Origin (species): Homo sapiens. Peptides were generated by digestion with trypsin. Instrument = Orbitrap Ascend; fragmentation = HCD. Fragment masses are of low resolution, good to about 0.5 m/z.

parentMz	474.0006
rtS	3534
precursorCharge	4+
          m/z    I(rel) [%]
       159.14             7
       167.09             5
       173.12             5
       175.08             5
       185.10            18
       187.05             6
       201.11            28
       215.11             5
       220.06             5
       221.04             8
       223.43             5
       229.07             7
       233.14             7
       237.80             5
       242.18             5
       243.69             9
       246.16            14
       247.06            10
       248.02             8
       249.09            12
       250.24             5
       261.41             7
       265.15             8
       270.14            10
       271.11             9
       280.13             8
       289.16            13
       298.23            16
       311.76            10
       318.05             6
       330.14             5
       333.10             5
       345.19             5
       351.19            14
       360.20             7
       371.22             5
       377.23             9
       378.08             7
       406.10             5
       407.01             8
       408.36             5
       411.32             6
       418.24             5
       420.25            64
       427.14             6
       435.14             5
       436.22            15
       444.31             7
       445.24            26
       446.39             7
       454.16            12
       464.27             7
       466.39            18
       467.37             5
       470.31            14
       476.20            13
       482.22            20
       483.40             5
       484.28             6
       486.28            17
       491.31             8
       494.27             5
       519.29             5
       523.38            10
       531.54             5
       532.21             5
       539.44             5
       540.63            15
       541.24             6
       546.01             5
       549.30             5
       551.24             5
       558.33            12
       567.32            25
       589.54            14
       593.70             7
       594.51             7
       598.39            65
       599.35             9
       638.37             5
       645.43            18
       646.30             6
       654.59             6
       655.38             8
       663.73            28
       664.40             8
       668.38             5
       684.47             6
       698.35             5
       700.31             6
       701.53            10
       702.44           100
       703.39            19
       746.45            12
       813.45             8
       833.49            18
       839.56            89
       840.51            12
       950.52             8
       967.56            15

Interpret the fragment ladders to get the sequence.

The precursor at m/z 474.0006 with charge 4+ has a neutral mass of 1891.973 Da.

y ions, from the C-terminus, starting at water plus a proton (19.018):
y? 185.10: +166.08 = an open gap
y? 298.23: +113.13 = L/I
y? 445.24: +147.01 = F
y? 558.33: +113.09 = L/I
y? 645.43: +87.10 = S
y? 702.44: +57.01 = G
y? 839.56: +137.12 = H
y? 967.56: +128.00 = K/Q
The last y ion falls 925.42 short of MH+, which corresponds to an open gap

b ladder from the N-terminus, baseline proton = 1.007:
b? 436.22: +435.21 = an open gap
b? 567.32: +131.10 = M
b? 698.35: +131.03 = M

b 698.35 plus y 967.56 differs from the neutral mass plus two protons by 228.08 = tentatively D + L/I, or E + V, or M + P, or N + N, order unknown

Sequence with mass gaps: [435.21]MM[228.08](K/Q)HGSLFL[166.08]. Any L could be I.

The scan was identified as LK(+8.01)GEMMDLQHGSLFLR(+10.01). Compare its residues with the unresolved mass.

The gap of 435.21 is LK(+8.01)GE, calculated 435.257.
The gap of 228.08 is DL, calculated 228.111.
The gap of 166.08 is R(+10.01), calculated 166.109.
The whole peptide comes to 1891.977 Da, against 1891.973 measured.

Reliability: near certain
Peaks accounted for: y1+ at 185.10, y2+ at 298.23, y3+ at 445.24, y4+ at 558.33, y5+ at 645.43, y6+ at 702.44, y7+ at 839.56, y7++ at 420.25, y8+ at 967.56, y10++ at 598.39, y11++ at 663.73, b4+ at 436.22, b5+ at 567.32, b6+ at 698.35, b12++ at 668.38, y1-H2O+ at 167.09, y6-H2O+ at 684.47, y8-NH3+ at 950.52, b3-H2O+ at 289.16, b4-H2O+ at 418.24, b5-H2O+ at 549.30, y3+ M+1 at 446.39, y5+ M+1 at 646.30, y6+ M+1 at 703.39, y7+ M+1 at 840.51